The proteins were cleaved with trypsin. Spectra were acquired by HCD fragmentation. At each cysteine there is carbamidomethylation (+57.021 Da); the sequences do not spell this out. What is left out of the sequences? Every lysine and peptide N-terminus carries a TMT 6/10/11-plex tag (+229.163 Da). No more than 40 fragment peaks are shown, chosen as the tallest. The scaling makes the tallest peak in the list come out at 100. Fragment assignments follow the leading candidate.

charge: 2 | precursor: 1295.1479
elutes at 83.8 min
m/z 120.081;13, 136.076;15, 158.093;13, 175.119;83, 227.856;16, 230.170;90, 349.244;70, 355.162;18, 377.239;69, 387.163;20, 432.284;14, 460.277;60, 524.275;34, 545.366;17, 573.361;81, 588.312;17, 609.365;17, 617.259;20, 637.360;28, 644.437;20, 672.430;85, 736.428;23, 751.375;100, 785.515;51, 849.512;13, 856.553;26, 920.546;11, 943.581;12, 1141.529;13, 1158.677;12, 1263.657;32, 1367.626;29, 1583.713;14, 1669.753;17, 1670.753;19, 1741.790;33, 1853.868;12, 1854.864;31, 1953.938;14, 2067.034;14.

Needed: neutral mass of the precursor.
M = (m/z − 1.00728) × 2 = 2588.281 Da.

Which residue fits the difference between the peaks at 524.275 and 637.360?
The residue matching the gap of 113.085 is leucine or isoleucine (L/I), residue mass 113.084.

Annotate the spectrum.
y1 +R 175.119
y5 588.312
y6 +Y 751.375
y9 +QFD 1141.529
y11 +PE 1367.626
y14 +SNT 1669.753
y16 +LA 1853.868
b1 +F 377.239
b2 +M[Oxidation] 524.275
b3 +L 637.360
b4 +V 736.428
b5 +L 849.512
b6 +A 920.546
y1-NH3 158.093
y3-NH3 387.163
b2-CH4SO 460.277
b3-CH4SO 573.361
b4-CH4SO 672.430
b5-CH4SO 785.515
b6-CH4SO 856.553
b7-CH4SO 943.581
b9-CH4SO 1158.677
a1 349.244
a3 609.365
int PEQ 355.162
int PEQFD 617.259
imm. F 120.081
imm. Y 136.076
intact tag 230.170
y14 isotope 1670.753

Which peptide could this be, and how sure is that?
{"FM[Oxidation]LVLASNTPEQFDYAINDR": "very strong"}

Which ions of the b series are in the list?
b1, b2, b3, b4, b5 and b6.

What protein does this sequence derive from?
ATPase family AAA domain-containing protein 3A homolog (bor, Q9VEX6), residues 453 to 472.